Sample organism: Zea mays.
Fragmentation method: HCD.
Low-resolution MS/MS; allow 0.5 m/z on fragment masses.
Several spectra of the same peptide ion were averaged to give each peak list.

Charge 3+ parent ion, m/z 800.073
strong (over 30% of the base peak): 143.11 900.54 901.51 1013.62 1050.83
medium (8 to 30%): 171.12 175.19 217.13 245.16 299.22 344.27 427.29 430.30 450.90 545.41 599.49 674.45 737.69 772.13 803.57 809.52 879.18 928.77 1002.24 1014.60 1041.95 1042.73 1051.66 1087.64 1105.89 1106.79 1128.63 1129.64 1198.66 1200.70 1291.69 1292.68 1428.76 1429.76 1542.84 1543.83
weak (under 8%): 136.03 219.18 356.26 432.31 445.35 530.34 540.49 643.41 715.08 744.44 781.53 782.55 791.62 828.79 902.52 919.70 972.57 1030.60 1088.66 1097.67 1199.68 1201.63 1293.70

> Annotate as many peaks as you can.
mz,ion
175.19,y1
432.31,y3
545.41,y4
674.45,y5
803.57,y6
900.54,y7
450.90,y7²⁺
1013.62,y8
1128.63,y9
1291.69,y10
1428.76,y11
715.08,y11²⁺
1542.84,y12
772.13,y12²⁺
828.79,y13²⁺
879.18,y14²⁺
928.77,y15²⁺
1002.24,y16²⁺
1050.83,y17²⁺
171.12,b2
299.22,b3
919.70,y15-H2O²⁺
143.11,a2
136.03,Y immonium
901.51,y7 isotope
1014.60,y8 isotope
1129.64,y9 isotope
1292.68,y10 isotope
1429.76,y11 isotope
1543.83,y12 isotope

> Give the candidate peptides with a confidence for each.
GIQPFVTINHYDIPEELQER
Certainty: 0.99

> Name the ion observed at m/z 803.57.
For m/z 803.57, the assignment is y6: the last 6 residues (EELQER), charge 1+.

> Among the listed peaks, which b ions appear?
b2 and b3.

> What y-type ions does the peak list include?
y1, y3, y4, y5, y6, y7, y8, y9, y10, y11, y12, y13, y14, y15, y16 and y17.